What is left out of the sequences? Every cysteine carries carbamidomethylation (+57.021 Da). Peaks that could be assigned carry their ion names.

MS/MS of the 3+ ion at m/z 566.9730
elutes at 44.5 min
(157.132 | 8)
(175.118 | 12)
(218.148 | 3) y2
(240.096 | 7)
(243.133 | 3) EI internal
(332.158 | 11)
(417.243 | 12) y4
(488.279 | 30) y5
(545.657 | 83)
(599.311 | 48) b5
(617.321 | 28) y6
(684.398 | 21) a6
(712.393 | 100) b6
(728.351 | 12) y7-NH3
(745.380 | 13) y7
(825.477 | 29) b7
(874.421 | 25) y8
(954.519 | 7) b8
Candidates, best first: {"EREIAIIEQEAAQAK": 0.99}
Modifications: none | Monoisotopic mass: 1697.8948 Da | Explained intensity: 73% | Precursor neutral mass: 1697.897 Da | Stretches of unproven order: E1-A5, A12-Q13, A14-K15

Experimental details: The proteins underwent trypsin digestion. The mass spectrometer used for acquisition was Q Exactive.